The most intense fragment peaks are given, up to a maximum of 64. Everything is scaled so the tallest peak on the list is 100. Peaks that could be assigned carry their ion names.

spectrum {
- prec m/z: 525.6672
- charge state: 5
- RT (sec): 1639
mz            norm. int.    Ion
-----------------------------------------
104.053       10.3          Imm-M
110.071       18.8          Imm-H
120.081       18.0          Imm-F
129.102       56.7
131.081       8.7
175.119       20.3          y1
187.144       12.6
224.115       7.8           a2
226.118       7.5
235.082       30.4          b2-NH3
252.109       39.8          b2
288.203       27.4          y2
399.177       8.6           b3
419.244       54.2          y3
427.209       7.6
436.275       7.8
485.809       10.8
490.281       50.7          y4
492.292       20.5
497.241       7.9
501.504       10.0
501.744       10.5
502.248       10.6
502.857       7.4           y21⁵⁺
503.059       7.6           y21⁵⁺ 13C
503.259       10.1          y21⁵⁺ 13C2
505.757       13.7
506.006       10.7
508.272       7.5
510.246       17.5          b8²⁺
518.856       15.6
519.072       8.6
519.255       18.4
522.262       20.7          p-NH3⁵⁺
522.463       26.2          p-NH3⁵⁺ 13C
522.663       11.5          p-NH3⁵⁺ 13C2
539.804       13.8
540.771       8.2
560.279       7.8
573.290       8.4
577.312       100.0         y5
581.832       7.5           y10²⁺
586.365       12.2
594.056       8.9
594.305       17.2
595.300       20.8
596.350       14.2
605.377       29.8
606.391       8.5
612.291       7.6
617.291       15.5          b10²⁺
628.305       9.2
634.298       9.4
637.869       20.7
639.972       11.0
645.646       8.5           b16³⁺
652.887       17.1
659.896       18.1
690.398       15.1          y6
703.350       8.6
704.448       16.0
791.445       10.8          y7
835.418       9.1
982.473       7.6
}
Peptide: NHFYRFPGVDNDKDKTLSAMLR (99%)
Calculated monoisotopic mass: 2623.2965 Da | Error: +1.2 ppm | Cleavages seen: 13 of 21 | From protein: Tetratricopeptide TPR_2 repeat protein (Amuc_0544, B2UP12) | Species: Akkermansia muciniphila | Residues the ladder does not order: Y4-G8, V9-D10, N11-D12, K13-K15

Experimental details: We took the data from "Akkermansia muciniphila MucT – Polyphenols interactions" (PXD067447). The sample originates from Akkermansia muciniphila ATCC BAA-835. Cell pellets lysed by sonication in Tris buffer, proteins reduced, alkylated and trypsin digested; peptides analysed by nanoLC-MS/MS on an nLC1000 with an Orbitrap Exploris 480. Sample conditions: strain: MucT (ATCC BAA-835); material: cells; medium: basal medium; treatment: vehicle control; time: 21 h. Digestion: trypsin. Peptides were fragmented with HCD and the spectra were recorded on Orbitrap Exploris 480.